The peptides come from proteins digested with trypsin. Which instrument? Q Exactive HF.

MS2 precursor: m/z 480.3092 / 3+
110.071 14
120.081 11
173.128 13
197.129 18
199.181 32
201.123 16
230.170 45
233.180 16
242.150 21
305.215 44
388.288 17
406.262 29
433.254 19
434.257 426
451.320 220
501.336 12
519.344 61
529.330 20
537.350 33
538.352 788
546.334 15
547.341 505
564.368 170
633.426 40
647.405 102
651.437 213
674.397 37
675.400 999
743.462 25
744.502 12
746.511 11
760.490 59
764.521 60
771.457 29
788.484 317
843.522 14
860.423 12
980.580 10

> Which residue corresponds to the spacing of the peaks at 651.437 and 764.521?
Gap 113.084: leucine or isoleucine (L/I), residue mass 113.084.

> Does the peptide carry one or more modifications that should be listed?
Yes. On the peptide: a TMTpro tag on the N-terminus and a TMTpro tag on K7.

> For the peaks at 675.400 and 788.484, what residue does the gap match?
gap=113.084; residue=leucine or isoleucine (L/I); residue mass=113.084

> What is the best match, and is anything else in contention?
[+304.2071]-ELQLLSK[+304.2071]
Est. probability: 99%
Runners-up: none found

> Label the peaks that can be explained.
mz,ion
173.128,internal LS-CO
201.123,internal LS
242.150,internal LQ
305.215,intact tag
406.262,a1
434.257,b1
451.320,y1
519.344,a2
529.330,b2-H2O
538.352,y2
547.341,b2
633.426,y3-H2O
647.405,a3
651.437,y3
675.400,b3
746.511,y4-H2O
760.490,a4
764.521,y4
771.457,b4-NH3
788.484,b4

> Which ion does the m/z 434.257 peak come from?
m/z 434.257 corresponds to b1, i.e. the first residue (E), charge 1+.